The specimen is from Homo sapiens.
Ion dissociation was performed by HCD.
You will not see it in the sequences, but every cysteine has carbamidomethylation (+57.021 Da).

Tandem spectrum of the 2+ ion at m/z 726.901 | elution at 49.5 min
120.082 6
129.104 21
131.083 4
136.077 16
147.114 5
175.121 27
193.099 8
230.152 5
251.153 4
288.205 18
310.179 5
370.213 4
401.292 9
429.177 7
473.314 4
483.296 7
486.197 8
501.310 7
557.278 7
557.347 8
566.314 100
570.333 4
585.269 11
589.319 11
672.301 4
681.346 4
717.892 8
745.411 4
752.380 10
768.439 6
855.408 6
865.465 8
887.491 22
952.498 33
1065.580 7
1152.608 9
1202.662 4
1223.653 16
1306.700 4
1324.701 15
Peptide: KTASISIADPFFR (prob. 99%)
Intensity explained: 64%; Bond coverage: 10 of 12; Residues whose order the peaks leave open: P10-F12
What each peak is:
566.314 y4
952.498 y8
175.121 y1
887.491 b9
1223.653 y11
1324.701 y12
752.380 y6
1152.608 y10
717.892 parent-H2O²⁺
865.465 y7
1065.580 y9
501.310 b5
483.296 b5-H2O
120.082 imm(F)
230.152 b2
473.314 a5
1306.700 y12-H2O
681.346 y5
570.333 b6-H2O
370.213 b4-H2O